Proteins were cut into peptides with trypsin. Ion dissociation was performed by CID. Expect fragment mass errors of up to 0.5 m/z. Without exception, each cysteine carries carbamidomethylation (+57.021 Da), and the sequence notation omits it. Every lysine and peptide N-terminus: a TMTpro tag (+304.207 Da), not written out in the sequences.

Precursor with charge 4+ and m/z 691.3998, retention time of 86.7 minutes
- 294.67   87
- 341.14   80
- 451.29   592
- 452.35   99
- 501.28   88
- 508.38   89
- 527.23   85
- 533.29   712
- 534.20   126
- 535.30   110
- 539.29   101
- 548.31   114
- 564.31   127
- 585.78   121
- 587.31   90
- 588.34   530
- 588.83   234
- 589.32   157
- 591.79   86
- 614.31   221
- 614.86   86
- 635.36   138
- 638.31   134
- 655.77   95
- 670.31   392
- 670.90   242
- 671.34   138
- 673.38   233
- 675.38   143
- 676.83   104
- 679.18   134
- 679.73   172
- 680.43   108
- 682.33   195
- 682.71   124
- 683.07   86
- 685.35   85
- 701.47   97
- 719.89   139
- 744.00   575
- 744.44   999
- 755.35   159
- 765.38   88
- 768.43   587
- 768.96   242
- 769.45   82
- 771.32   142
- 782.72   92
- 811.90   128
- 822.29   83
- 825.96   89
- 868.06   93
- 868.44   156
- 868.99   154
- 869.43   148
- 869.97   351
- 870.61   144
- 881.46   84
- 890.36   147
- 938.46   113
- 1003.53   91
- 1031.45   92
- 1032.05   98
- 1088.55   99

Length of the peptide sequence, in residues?
The peptide has 15 residues.

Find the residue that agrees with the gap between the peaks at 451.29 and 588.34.
The step is 137.05; histidine (H) has residue mass 137.06 and matches it.

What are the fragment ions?
744.44 -> b4, 533.29 -> b2, 451.29 -> y1, 768.43 -> b8 2+, 744.00 -> y13 3+, 588.34 -> y2, 670.31 -> b6 2+, 588.83 -> b5 2+, 614.31 -> y7 2+, 534.20 -> b2 M+1, 938.46 -> b11 2+, 1088.55 -> b13 2+, 452.35 -> y1 M+1, 1032.05 -> b12 2+, 701.47 -> y3, 501.28 -> y5 2+, 294.67 -> y2 2+, 881.46 -> b10 2+

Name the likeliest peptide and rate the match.
LDPNKYPVPENWLHK (high)